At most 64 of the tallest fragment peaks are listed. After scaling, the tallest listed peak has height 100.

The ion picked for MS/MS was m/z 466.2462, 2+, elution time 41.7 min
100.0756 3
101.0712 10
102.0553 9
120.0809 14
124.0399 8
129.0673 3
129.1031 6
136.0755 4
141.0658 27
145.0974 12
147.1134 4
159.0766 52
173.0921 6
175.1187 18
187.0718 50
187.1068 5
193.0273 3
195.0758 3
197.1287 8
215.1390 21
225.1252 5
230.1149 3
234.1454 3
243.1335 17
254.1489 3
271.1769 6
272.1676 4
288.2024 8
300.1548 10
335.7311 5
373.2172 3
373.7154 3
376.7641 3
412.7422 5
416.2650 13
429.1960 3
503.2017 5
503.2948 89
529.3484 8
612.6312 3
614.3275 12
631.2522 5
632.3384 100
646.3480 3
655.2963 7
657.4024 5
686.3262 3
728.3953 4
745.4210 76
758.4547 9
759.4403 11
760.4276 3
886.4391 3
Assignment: GELESQLR
Reliability: 99%
Formula: C38H66N12O15
Share of listed intensity explained: 71%
Backbone bonds with an ion: 6 of 7
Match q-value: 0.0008
Neutral mass: 930.478 Da
Residues the ladder does not order: G1-E2
Ions assigned: 175.1187 = y1; 288.2024 = y2; 416.2650 = y3; 503.2948 = y4; 632.3384 = y5; 745.4210 = y6; 373.2172 = y6^2; 187.0718 = b2; 300.1548 = b3; 429.1960 = b4; 271.1769 = y2-NH3; 614.3275 = y5-H2O; 728.3953 = y6-NH3; 159.0766 = a2; 215.1390 = int EL-CO; 225.1252 = int EL-H2O; 243.1335 = int EL; 101.0712 = Imm-Q; 102.0553 = Imm-E

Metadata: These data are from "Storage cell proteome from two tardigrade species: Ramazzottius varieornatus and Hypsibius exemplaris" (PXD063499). Species in the dataset: Ramazzottius varieornatus and Hypsibius exemplaris. Recorded for this sample: material: storage cells; treatment: starved 48 h. Digested with trypsin. Spectra were recorded on Orbitrap Exploris 480 using HCD fragmentation.